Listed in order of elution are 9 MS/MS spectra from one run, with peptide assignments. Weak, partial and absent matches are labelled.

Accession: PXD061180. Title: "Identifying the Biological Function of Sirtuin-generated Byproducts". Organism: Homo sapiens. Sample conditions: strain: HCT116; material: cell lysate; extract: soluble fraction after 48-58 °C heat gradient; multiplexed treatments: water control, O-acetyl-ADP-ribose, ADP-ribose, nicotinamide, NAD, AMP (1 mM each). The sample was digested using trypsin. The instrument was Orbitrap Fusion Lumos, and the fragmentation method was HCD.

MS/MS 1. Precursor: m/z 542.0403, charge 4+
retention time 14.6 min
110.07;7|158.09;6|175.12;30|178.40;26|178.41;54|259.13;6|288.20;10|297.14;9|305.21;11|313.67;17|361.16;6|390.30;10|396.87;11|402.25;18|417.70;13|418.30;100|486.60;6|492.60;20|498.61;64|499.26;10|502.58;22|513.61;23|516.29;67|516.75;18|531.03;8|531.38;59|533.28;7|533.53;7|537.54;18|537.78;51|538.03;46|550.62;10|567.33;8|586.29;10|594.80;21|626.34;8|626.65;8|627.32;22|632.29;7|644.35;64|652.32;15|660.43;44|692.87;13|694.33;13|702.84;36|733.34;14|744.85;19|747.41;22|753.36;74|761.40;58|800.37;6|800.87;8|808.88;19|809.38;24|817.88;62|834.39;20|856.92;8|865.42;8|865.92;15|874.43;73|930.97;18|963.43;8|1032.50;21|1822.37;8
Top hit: [TMTpro]-LLETTDRPD[Dehydrated]GHQNNLR
P(correct): 85%
Annotated peaks:
110.07;7 [H immonium]|158.09;6 [y(1)-NH3]|175.12;30 [y(1)]|178.40;26 [unknown]|178.41;54 [unknown]|259.13;6 [unknown]|288.20;10 [y(2)]|297.14;9 [unknown]|305.21;11 [tag ion]|313.67;17 [unknown]|361.16;6 [unknown]|390.30;10 [a(1)]|396.87;11 [y(10)+++]|402.25;18 [y(3)]|417.70;13 [unknown]|418.30;100 [b(1)]|486.60;6 [unknown]|492.60;20 [unknown]|498.61;64 [unknown]|499.26;10 [y(4)-NH3]|502.58;22 [y(13)+++]|513.61;23 [unknown]|516.29;67 [y(4)]|516.75;18 [y(9)++]|531.03;8 [unknown]|531.38;59 [b(2)]|533.28;7 [unknown]|533.53;7 [unknown]|537.54;18 [prec-H2O++++]|537.78;51 [prec-NH3++++]|538.03;46 [prec-NH3++++ isotope]|550.62;10 [b(12)+++]|567.33;8 [b(7)++]|586.29;10 [y(10)-NH3++]|594.80;21 [y(10)++]|626.34;8 [unknown]|626.65;8 [b(14)+++]|627.32;22 [y(5)-NH3]|632.29;7 [unknown]|644.35;64 [y(5)]|652.32;15 [y(11)++]|660.43;44 [b(3)]|692.87;13 [b(10)++]|694.33;13 [y(12)-NH3++]|702.84;36 [y(12)++]|733.34;14 [unknown]|744.85;19 [y(13)-NH3++]|747.41;22 [unknown]|753.36;74 [y(13)++]|761.40;58 [b(11)++]|800.37;6 [unknown]|800.87;8 [unknown]|808.88;19 [y(14)-H2O++]|809.38;24 [y(14)-NH3++]|817.88;62 [y(14)++]|834.39;20 [unknown]|856.92;8 [unknown]|865.42;8 [y(15)-H2O++]|865.92;15 [y(15)-NH3++]|874.43;73 [y(15)++]|930.97;18 [b(14)-NH3++]|963.43;8 [unknown]|1032.50;21 [y(9)]|1822.37;8 [unknown]

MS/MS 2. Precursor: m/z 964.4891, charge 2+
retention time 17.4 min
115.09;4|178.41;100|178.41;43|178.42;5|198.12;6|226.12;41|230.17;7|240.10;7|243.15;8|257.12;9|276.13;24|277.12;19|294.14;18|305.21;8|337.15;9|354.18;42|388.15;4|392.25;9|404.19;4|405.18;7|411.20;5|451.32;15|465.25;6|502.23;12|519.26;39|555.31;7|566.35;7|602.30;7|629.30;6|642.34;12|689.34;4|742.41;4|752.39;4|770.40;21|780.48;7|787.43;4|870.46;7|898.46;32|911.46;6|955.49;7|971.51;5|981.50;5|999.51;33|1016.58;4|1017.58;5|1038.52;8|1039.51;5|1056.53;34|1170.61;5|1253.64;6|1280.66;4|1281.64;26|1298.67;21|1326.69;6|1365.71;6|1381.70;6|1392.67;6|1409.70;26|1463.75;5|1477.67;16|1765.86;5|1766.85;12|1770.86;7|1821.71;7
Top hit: [TMTpro]-C[Carbamidomethyl]HSGEC[Carbamidomethyl]ITLDK[TMTpro]
P(correct): 55%
Annotated peaks:
115.09;4 [unknown]|178.41;100 [unknown]|178.41;43 [unknown]|178.42;5 [unknown]|198.12;6 [unknown]|226.12;41 [unknown]|230.17;7 [unknown]|240.10;7 [unknown]|243.15;8 [unknown]|257.12;9 [unknown]|276.13;24 [unknown]|277.12;19 [unknown]|294.14;18 [unknown]|305.21;8 [tag ion]|337.15;9 [unknown]|354.18;42 [unknown]|388.15;4 [unknown]|392.25;9 [unknown]|404.19;4 [unknown]|405.18;7 [unknown]|411.20;5 [unknown]|451.32;15 [y(1)]|465.25;6 [b(1)]|502.23;12 [unknown]|519.26;39 [unknown]|555.31;7 [unknown]|566.35;7 [y(2)]|602.30;7 [b(2)]|629.30;6 [unknown]|642.34;12 [unknown]|689.34;4 [b(3)]|742.41;4 [unknown]|752.39;4 [unknown]|770.40;21 [unknown]|780.48;7 [y(4)]|787.43;4 [unknown]|870.46;7 [unknown]|898.46;32 [unknown]|911.46;6 [unknown]|955.49;7 [prec-H2O++]|971.51;5 [unknown]|981.50;5 [unknown]|999.51;33 [unknown]|1016.58;4 [unknown]|1017.58;5 [unknown]|1038.52;8 [unknown]|1039.51;5 [unknown]|1056.53;34 [unknown]|1170.61;5 [unknown]|1253.64;6 [unknown]|1280.66;4 [unknown]|1281.64;26 [unknown]|1298.67;21 [unknown]|1326.69;6 [y(9)]|1365.71;6 [unknown]|1381.70;6 [unknown]|1392.67;6 [unknown]|1409.70;26 [unknown]|1463.75;5 [y(10)]|1477.67;16 [b(10)]|1765.86;5 [unknown]|1766.85;12 [unknown]|1770.86;7 [unknown]|1821.71;7 [unknown]

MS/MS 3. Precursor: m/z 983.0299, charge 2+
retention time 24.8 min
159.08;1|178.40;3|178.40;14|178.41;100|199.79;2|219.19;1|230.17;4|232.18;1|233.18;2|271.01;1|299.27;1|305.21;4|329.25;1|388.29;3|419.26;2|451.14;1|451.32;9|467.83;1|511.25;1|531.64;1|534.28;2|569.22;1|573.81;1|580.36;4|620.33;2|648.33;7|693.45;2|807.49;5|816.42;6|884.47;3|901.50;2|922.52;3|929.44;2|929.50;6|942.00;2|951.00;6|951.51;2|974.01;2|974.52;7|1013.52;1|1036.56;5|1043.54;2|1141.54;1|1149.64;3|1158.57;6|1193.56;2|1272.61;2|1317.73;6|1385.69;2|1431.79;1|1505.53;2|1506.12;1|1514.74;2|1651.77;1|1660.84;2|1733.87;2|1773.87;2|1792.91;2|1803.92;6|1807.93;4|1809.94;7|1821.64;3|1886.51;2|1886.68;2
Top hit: [TMTpro]-NS[Formyl]NPALNDNLEK[TMTpro]
P(correct): 90%
Annotated peaks:
159.08;1 [unknown]|178.40;3 [unknown]|178.40;14 [unknown]|178.41;100 [unknown]|199.79;2 [unknown]|219.19;1 [unknown]|230.17;4 [unknown]|232.18;1 [unknown]|233.18;2 [unknown]|271.01;1 [unknown]|299.27;1 [unknown]|305.21;4 [tag ion]|329.25;1 [unknown]|388.29;3 [unknown]|419.26;2 [b(1)]|451.14;1 [unknown]|451.32;9 [y(1)]|467.83;1 [unknown]|511.25;1 [int PALND]|531.64;1 [unknown]|534.28;2 [b(2)]|569.22;1 [unknown]|573.81;1 [unknown]|580.36;4 [y(2)]|620.33;2 [a(3)]|648.33;7 [b(3)]|693.45;2 [y(3)]|807.49;5 [y(4)]|816.42;6 [b(5)]|884.47;3 [unknown]|901.50;2 [a(6)]|922.52;3 [y(5)]|929.44;2 [unknown]|929.50;6 [b(6)]|942.00;2 [unknown]|951.00;6 [unknown]|951.51;2 [unknown]|974.01;2 [unknown]|974.52;7 [prec-NH3++]|1013.52;1 [unknown]|1036.56;5 [y(6)]|1043.54;2 [b(7)]|1141.54;1 [b(8)-NH3]|1149.64;3 [y(7)]|1158.57;6 [b(8)]|1193.56;2 [unknown]|1272.61;2 [b(9)]|1317.73;6 [y(9)]|1385.69;2 [b(10)]|1431.79;1 [y(10)]|1505.53;2 [unknown]|1506.12;1 [unknown]|1514.74;2 [b(11)]|1651.77;1 [unknown]|1660.84;2 [unknown]|1733.87;2 [unknown]|1773.87;2 [unknown]|1792.91;2 [unknown]|1803.92;6 [unknown]|1807.93;4 [unknown]|1809.94;7 [unknown]|1821.64;3 [unknown]|1886.51;2 [unknown]|1886.68;2 [unknown]

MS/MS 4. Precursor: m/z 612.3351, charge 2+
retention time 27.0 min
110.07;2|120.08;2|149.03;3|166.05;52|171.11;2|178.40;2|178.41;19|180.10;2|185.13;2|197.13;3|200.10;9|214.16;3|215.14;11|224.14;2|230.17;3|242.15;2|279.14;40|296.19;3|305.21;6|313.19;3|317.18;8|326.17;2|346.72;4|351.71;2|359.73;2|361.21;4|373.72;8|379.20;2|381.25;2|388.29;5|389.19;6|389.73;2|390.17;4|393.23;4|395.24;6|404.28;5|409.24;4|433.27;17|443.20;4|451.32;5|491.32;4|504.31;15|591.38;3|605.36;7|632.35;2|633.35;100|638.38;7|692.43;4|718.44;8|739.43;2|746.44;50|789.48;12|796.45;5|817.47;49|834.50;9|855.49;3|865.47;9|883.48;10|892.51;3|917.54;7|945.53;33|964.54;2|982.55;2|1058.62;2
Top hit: [TMTpro]-LNIGDQIM[Oxidation]
P(correct): 35%
Annotated peaks:
110.07;2 [unknown]|120.08;2 [unknown]|149.03;3 [unknown]|166.05;52 [y(1)]|171.11;2 [unknown]|178.40;2 [unknown]|178.41;19 [unknown]|180.10;2 [unknown]|185.13;2 [unknown]|197.13;3 [unknown]|200.10;9 [unknown]|214.16;3 [unknown]|215.14;11 [y(2)-CH4SO]|224.14;2 [unknown]|230.17;3 [unknown]|242.15;2 [unknown]|279.14;40 [y(2)]|296.19;3 [unknown]|305.21;6 [tag ion]|313.19;3 [unknown]|317.18;8 [unknown]|326.17;2 [unknown]|346.72;4 [unknown]|351.71;2 [unknown]|359.73;2 [unknown]|361.21;4 [unknown]|373.72;8 [unknown]|379.20;2 [unknown]|381.25;2 [unknown]|388.29;5 [unknown]|389.19;6 [y(3)-H2O]|389.73;2 [unknown]|390.17;4 [y(3)-NH3]|393.23;4 [unknown]|395.24;6 [unknown]|404.28;5 [unknown]|409.24;4 [unknown]|433.27;17 [unknown]|443.20;4 [unknown]|451.32;5 [unknown]|491.32;4 [unknown]|504.31;15 [unknown]|591.38;3 [unknown]|605.36;7 [unknown]|632.35;2 [unknown]|633.35;100 [unknown]|638.38;7 [unknown]|692.43;4 [unknown]|718.44;8 [unknown]|739.43;2 [unknown]|746.44;50 [unknown]|789.48;12 [a(5)]|796.45;5 [unknown]|817.47;49 [b(5)]|834.50;9 [unknown]|855.49;3 [unknown]|865.47;9 [unknown]|883.48;10 [unknown]|892.51;3 [unknown]|917.54;7 [a(6)]|945.53;33 [b(6)]|964.54;2 [unknown]|982.55;2 [unknown]|1058.62;2 [b(7)]

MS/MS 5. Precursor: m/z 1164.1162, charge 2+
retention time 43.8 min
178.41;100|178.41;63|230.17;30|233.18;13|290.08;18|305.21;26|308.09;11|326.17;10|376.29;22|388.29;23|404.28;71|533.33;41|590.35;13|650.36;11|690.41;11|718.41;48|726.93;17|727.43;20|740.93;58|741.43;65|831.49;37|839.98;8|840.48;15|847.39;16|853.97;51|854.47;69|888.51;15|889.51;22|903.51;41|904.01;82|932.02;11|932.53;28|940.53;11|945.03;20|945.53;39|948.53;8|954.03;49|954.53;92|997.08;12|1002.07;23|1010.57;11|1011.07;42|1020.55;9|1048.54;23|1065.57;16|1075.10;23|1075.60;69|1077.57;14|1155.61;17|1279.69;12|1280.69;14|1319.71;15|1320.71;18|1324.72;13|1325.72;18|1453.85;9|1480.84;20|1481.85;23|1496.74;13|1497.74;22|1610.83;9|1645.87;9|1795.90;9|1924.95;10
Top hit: [TMTpro]-VEGQLGC[Carbamidomethyl]K[TMTpro]PEVTIEC[Carbamidomethyl]
P(correct): 99%
Annotated peaks:
178.41;100 [unknown]|178.41;63 [unknown]|230.17;30 [unknown]|233.18;13 [unknown]|290.08;18 [y(2)-H2O]|305.21;26 [tag ion]|308.09;11 [y(2)]|326.17;10 [int PEV]|376.29;22 [a(1)]|388.29;23 [unknown]|404.28;71 [b(1)]|533.33;41 [b(2)]|590.35;13 [b(3)]|650.36;11 [int GC[Carbamidomethyl]K[TMTpro]]|690.41;11 [a(4)]|718.41;48 [b(4)]|726.93;17 [unknown]|727.43;20 [unknown]|740.93;58 [b(8)++]|741.43;65 [b(8)++ isotope]|831.49;37 [b(5)]|839.98;8 [unknown]|840.48;15 [unknown]|847.39;16 [y(7)]|853.97;51 [b(10)++]|854.47;69 [b(10)++ isotope]|888.51;15 [b(6)]|889.51;22 [unknown]|903.51;41 [b(11)++]|904.01;82 [b(11)++ isotope]|932.02;11 [unknown]|932.53;28 [unknown]|940.53;11 [unknown]|945.03;20 [b(12)-H2O++]|945.53;39 [b(12)-H2O++ isotope]|948.53;8 [unknown]|954.03;49 [b(12)++]|954.53;92 [b(12)++ isotope]|997.08;12 [unknown]|1002.07;23 [unknown]|1010.57;11 [b(13)++]|1011.07;42 [unknown]|1020.55;9 [a(7)]|1048.54;23 [b(7)]|1065.57;16 [unknown]|1075.10;23 [b(14)++]|1075.60;69 [unknown]|1077.57;14 [unknown]|1155.61;17 [prec-NH3++]|1279.69;12 [y(8)]|1280.69;14 [y(8) isotope]|1319.71;15 [unknown]|1320.71;18 [unknown]|1324.72;13 [unknown]|1325.72;18 [unknown]|1453.85;9 [unknown]|1480.84;20 [b(8)]|1481.85;23 [b(8) isotope]|1496.74;13 [y(10)]|1497.74;22 [y(10) isotope]|1610.83;9 [unknown]|1645.87;9 [unknown]|1795.90;9 [unknown]|1924.95;10 [unknown]

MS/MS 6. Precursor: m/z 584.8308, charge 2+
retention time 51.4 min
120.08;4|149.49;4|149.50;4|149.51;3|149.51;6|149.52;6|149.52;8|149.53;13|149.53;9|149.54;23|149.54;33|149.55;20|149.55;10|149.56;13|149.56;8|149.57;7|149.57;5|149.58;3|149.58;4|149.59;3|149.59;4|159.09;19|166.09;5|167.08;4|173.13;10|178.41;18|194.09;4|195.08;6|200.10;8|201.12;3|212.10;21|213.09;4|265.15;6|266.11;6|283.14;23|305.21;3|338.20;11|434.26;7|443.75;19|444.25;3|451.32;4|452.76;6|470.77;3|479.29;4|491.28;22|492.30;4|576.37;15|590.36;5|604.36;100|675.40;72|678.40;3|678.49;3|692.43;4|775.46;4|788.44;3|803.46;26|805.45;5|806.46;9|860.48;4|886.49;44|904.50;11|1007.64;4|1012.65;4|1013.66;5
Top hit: [TMTpro]-EGIAQTVF
P(correct): 99%
Annotated peaks:
120.08;4 [F immonium]|149.49;4 [unknown]|149.50;4 [unknown]|149.51;3 [unknown]|149.51;6 [unknown]|149.52;6 [unknown]|149.52;8 [unknown]|149.53;13 [unknown]|149.53;9 [unknown]|149.54;23 [unknown]|149.54;33 [unknown]|149.55;20 [unknown]|149.55;10 [unknown]|149.56;13 [unknown]|149.56;8 [unknown]|149.57;7 [unknown]|149.57;5 [unknown]|149.58;3 [unknown]|149.58;4 [unknown]|149.59;3 [unknown]|149.59;4 [unknown]|159.09;19 [unknown]|166.09;5 [y(1)]|167.08;4 [unknown]|173.13;10 [int TV-CO]|178.41;18 [unknown]|194.09;4 [unknown]|195.08;6 [unknown]|200.10;8 [int AQ]|201.12;3 [int TV]|212.10;21 [unknown]|213.09;4 [unknown]|265.15;6 [y(2)]|266.11;6 [unknown]|283.14;23 [unknown]|305.21;3 [tag ion]|338.20;11 [unknown]|434.26;7 [b(1)]|443.75;19 [unknown]|444.25;3 [unknown]|451.32;4 [unknown]|452.76;6 [unknown]|470.77;3 [unknown]|479.29;4 [unknown]|491.28;22 [b(2)]|492.30;4 [unknown]|576.37;15 [a(3)]|590.36;5 [unknown]|604.36;100 [b(3)]|675.40;72 [b(4)]|678.40;3 [unknown]|678.49;3 [unknown]|692.43;4 [unknown]|775.46;4 [a(5)]|788.44;3 [unknown]|803.46;26 [b(5)]|805.45;5 [unknown]|806.46;9 [unknown]|860.48;4 [unknown]|886.49;44 [b(6)-H2O]|904.50;11 [b(6)]|1007.64;4 [unknown]|1012.65;4 [unknown]|1013.66;5 [unknown]

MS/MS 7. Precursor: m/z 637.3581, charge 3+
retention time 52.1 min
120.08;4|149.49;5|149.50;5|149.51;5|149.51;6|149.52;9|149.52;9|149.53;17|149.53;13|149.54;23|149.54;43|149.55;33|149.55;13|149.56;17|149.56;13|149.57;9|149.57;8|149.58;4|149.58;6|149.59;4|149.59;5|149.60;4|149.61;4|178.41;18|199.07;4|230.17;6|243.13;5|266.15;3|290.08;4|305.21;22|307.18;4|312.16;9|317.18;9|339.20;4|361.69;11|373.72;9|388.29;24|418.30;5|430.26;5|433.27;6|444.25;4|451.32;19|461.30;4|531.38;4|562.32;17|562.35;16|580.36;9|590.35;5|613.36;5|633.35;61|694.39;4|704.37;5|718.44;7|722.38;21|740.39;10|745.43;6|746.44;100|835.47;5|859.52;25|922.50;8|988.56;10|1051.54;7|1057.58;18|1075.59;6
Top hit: unidentified

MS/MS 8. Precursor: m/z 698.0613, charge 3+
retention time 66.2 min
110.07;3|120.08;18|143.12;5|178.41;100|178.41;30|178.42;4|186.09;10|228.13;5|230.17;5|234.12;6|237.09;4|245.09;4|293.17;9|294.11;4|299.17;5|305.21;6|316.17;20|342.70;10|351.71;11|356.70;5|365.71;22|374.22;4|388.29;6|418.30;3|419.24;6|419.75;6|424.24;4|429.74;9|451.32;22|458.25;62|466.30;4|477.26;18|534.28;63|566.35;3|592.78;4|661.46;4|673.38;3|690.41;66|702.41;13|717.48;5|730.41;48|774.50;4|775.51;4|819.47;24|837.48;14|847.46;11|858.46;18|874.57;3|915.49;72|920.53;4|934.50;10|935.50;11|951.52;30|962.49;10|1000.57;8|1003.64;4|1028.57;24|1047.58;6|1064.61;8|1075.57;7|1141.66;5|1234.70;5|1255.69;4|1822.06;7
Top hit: [TMTpro]-GDGPVQGIINFE[Dehydrated]QK[TMTpro]
P(correct): 90%
Annotated peaks:
110.07;3 [unknown]|120.08;18 [F immonium]|143.12;5 [unknown]|178.41;100 [unknown]|178.41;30 [unknown]|178.42;4 [unknown]|186.09;10 [int QG]|228.13;5 [int VQ]|230.17;5 [unknown]|234.12;6 [unknown]|237.09;4 [unknown]|245.09;4 [unknown]|293.17;9 [unknown]|294.11;4 [unknown]|299.17;5 [int QGI]|305.21;6 [tag ion]|316.17;20 [unknown]|342.70;10 [unknown]|351.71;11 [unknown]|356.70;5 [unknown]|365.71;22 [unknown]|374.22;4 [unknown]|388.29;6 [unknown]|418.30;3 [unknown]|419.24;6 [y(4)++]|419.75;6 [y(4)++ isotope]|424.24;4 [unknown]|429.74;9 [unknown]|451.32;22 [y(1)]|458.25;62 [unknown]|466.30;4 [unknown]|477.26;18 [b(2)]|534.28;63 [b(3)]|566.35;3 [unknown]|592.78;4 [unknown]|661.46;4 [unknown]|673.38;3 [y(3)-NH3]|690.41;66 [y(3)]|702.41;13 [a(5)]|717.48;5 [unknown]|730.41;48 [b(5)]|774.50;4 [unknown]|775.51;4 [unknown]|819.47;24 [y(4)-H2O]|837.48;14 [y(4)]|847.46;11 [unknown]|858.46;18 [b(6)]|874.57;3 [unknown]|915.49;72 [b(7)]|920.53;4 [unknown]|934.50;10 [y(5)-NH3]|935.50;11 [y(5)-NH3 isotope]|951.52;30 [y(5)]|962.49;10 [unknown]|1000.57;8 [a(8)]|1003.64;4 [unknown]|1028.57;24 [b(8)]|1047.58;6 [y(6)-NH3]|1064.61;8 [y(6)]|1075.57;7 [unknown]|1141.66;5 [b(9)]|1234.70;5 [y(8)]|1255.69;4 [b(10)]|1822.06;7 [unknown]

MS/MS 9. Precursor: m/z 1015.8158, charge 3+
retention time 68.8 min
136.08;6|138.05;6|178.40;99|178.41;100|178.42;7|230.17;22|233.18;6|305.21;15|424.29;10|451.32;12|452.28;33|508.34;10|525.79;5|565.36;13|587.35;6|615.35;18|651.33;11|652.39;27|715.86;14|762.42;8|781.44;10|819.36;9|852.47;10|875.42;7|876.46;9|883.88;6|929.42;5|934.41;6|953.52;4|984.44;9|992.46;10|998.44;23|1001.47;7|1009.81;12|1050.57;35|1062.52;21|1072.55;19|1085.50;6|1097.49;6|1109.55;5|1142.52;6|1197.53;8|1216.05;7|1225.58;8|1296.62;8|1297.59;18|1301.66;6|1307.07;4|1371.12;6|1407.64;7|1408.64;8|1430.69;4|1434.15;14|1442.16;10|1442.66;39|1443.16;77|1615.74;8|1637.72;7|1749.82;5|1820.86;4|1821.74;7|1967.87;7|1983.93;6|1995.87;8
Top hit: no reliable match